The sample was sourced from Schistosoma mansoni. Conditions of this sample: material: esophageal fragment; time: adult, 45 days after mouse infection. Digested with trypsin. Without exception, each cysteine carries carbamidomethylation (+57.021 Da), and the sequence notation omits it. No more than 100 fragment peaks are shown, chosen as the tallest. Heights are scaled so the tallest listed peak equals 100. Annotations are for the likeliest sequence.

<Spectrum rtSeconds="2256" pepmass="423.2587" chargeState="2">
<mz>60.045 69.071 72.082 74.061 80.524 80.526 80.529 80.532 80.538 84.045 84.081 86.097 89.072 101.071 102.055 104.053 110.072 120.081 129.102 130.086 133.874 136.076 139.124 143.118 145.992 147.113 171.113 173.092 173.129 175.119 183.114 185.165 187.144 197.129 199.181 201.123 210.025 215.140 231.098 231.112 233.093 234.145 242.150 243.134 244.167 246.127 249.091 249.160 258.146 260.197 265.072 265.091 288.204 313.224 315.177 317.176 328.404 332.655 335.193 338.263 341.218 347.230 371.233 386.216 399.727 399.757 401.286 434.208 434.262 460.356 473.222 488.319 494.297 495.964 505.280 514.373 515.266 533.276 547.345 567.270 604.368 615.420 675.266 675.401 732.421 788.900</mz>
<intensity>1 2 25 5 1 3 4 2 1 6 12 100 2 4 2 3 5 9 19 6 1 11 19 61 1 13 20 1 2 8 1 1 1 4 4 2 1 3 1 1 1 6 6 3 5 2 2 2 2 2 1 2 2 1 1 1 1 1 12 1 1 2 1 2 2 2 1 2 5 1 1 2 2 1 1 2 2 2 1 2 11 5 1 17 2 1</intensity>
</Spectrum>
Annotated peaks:
60.05  S immonium
72.08  V immonium
74.06  T immonium
84.08  K-NH3 immonium
86.10  L/I immonium
129.10  y1-H2O
130.09  y1-NH3
143.12  a2
147.11  y1
171.11  b2
173.13  int. VT-CO
183.11  int. VT-H2O
201.12  int. VT
234.15  y2
242.15  b3
335.19  y3
341.22  int. AGLV
434.26  y4
547.35  y5
604.37  y6
675.40  y7
Call: GLAGLVTSK (confident, 99%)
Mass error: +1.2 ppm
Explained intensity: 66%
Bond coverage: 7 of 8
Source protein: Laminin subunit alpha-1 (A0A5K4FDV5)
Location: 3185-3193
Taxon: Schistosoma mansoni
Neutral mass: 844.503 Da
Residues whose order the peaks leave open: G1-L2
Probable co-eluting peptide: GKTM[Oxidation]VLQFTVK/3 at m/z 423.24, with y3 347.23, b4 434.21, y4 494.30, b5 533.28